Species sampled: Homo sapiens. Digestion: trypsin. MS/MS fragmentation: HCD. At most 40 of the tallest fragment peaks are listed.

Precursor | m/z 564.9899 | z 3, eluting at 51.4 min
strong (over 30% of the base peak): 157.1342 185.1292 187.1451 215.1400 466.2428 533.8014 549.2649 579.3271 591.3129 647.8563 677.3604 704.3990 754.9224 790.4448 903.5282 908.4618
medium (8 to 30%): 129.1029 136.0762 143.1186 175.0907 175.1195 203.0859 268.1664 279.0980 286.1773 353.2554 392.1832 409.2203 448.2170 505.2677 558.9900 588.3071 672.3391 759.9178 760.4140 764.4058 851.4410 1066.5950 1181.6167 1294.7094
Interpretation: ALTLLDYLIKTGSER
Match confidence: 0.50
Close rivals: ALTLLDYLLKTGSER (prob. 0.50)
Leucine and isoleucine cannot be told apart here.
Neutral mass: 1691.948 Da
Marked peaks under the best match:
157.1342 → a2
647.8563 → y11 2+
754.9224 → y13 2+
677.3604 → y6
549.2649 → y5
790.4448 → b7
187.1451 → int LT-CO
185.1292 → b2
704.3990 → y12 2+
215.1400 → int LT
533.8014 → y9 2+
591.3129 → y10 2+
903.5282 → b8
392.1832 → int LDY
1181.6167 → y10
448.2170 → y4
175.1195 → y1
1066.5950 → y9
505.2677 → int LLDY
286.1773 → b3
1294.7094 → y11
268.1664 → b3-H2O
136.0762 → Y immonium
558.9900 → p-H2O 3+
279.0980 → int DY